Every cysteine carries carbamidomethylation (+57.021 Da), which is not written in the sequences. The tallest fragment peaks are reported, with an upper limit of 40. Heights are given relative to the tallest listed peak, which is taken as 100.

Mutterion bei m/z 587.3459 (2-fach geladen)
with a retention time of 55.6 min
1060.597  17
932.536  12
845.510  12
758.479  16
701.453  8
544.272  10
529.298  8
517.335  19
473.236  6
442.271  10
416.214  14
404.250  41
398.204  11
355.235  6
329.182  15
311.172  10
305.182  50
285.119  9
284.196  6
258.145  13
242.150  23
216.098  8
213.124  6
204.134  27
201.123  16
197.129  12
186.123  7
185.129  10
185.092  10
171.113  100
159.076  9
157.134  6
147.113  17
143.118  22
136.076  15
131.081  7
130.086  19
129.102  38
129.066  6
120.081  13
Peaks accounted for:
- y_1, 147.11
- y_2, 204.13
- y_3, 305.18
- y_4, 404.25
- y_5, 517.34
- y_7, 701.45
- y_8, 758.48
- y_9, 845.51
- y_10, 932.54
- y_12, 1060.60
- b_2, 171.11
- b_3, 242.15
- b_4, 329.18
- b_5, 416.21
- b_6, 473.24
- y_1-H2O, 129.10
- y_1-NH3, 130.09
- y_2-H2O, 186.12
- b_4-H2O, 311.17
- b_5-H2O, 398.20
- a_2, 143.12
- GA internal, 129.07
- AS-CO internal, 131.08
- IA-CO internal, 157.13
- AS internal, 159.08
- IA internal, 185.13
- VT internal, 201.12
- GAS internal, 216.10
- SGI internal, 258.15
- AIV internal, 284.20
- GIAI internal, 355.24
Best match: IGASSGIAIVTGK
Match probability: 99%
Not ruled out: nothing close
Modified residues: none; Elemental formula: C51H92N14O17; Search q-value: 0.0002; Protein match: Deoxyribose-phosphate aldolase (deoC, Q73QJ5); Protein positions: 204-216; Organism: Treponema denticola; Observed mass: 1172.677 Da; Residues the ladder does not order: I7-A8

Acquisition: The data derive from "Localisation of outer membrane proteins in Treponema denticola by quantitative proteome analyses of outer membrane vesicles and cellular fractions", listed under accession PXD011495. organism=Treponema denticola ATCC 35405. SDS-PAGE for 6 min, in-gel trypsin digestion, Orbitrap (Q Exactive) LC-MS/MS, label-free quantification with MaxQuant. The sample: strain: ATCC 35405. Enzyme: trypsin. Instrument = Q Exactive.